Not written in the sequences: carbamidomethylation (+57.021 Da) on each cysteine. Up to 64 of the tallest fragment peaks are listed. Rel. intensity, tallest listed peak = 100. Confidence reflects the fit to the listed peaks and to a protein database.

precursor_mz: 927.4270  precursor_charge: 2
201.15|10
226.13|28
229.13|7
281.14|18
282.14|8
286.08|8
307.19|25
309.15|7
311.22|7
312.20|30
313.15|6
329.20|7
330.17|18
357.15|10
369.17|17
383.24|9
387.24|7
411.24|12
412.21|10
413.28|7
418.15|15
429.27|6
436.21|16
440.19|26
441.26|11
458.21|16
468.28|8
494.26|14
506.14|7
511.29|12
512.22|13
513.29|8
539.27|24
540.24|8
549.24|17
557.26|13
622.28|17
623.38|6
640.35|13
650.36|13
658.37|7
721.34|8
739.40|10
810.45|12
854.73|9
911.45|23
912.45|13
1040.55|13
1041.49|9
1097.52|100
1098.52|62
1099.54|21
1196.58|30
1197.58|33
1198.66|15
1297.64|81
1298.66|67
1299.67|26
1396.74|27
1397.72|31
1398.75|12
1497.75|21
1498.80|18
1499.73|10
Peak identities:
| m/z | ion |
|---|---|
| 307.19 | y2 |
| 436.21 | y3 |
| 650.36 | y5 |
| 810.45 | y6 |
| 911.45 | y7 |
| 1040.55 | y8 |
| 1097.52 | y9 |
| 1196.58 | y10 |
| 1297.64 | y11 |
| 1396.74 | y12 |
| 1497.75 | y13 |
| 226.13 | b3 |
| 357.15 | b4 |
| 458.21 | b5 |
| 557.26 | b6 |
| 658.37 | b7 |
| 418.15 | y3-H2O |
| 440.19 | b5-H2O |
| 539.27 | b6-H2O |
| 640.35 | b7-H2O |
| 739.40 | b8-H2O |
| 329.20 | a4 |
| 549.24 | y4 or y9²⁺ |
| 441.26 | b5-H2O iso1 |
| 540.24 | b6-H2O iso1 |
| 912.45 | y7 iso1 |
| 1041.49 | y8 iso1 |
| 1098.52 | y9 iso1 |
| 1298.66 | y11 iso1 |
| 1498.80 | y13 iso1 |
Ranked matches: {"AGPMTVTVGETCTLECK": "very strong, 99%"}
Modified residues: only the fixed ones; Chemical formula: C75H128N20O28S3; Calculated mass: 1852.8369 Da; Backbone bonds with an ion: 12 of 16; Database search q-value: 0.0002; Taxon: Homo sapiens; Measured neutral mass: 1852.839 Da

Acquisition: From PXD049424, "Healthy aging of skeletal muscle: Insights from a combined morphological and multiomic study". Taxonomy: Homo sapiens. Sample conditions: material: skeletal muscle biopsy; clinical group: healthy (no neuromuscular disorder); extract: whole tissue protein lysate, tryptic digest. Digestion protease: trypsin. The mass spectrometer used was Orbitrap Fusion Lumos, with HCD as the fragmentation method. Fragments were measured at unit resolution, so match them within 0.5 m/z.